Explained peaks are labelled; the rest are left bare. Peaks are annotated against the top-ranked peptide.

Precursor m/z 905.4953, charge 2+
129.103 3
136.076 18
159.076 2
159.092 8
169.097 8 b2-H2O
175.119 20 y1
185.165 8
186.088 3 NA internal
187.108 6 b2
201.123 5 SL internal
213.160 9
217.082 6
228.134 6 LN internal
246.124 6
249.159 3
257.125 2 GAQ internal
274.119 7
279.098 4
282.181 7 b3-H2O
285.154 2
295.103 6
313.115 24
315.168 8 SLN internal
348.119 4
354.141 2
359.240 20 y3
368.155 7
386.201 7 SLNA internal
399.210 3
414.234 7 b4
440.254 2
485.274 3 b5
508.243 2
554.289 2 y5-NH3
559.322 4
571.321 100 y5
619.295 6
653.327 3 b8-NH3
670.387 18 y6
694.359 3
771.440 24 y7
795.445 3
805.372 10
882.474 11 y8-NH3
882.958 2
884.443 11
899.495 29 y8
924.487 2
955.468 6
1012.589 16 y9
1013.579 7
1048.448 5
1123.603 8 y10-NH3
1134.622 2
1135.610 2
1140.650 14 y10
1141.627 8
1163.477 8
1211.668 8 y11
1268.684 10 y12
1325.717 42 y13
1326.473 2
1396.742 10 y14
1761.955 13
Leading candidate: VSLNAGGAQLQTVPDAIR 99%
PTMs: none
Chemical formula: C77H132N24O26
Mass error: +0.9 ppm
Share of listed intensity explained: 64%
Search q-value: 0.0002
Observed mass: 1808.976 Da
Stretches of unproven order: V1-S2, L3-N4, P14-D15, A16-I17

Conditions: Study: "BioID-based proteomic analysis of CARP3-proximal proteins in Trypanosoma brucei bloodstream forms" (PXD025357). The analysed material came from Trypanosoma brucei. Sample conditions: material: cells; time: bloodstream form. Protein cleavage by trypsin. Analysis was carried out on Q Exactive. Processing: isotope clusters collapsed and converted to charge 1; other peaks left as measured.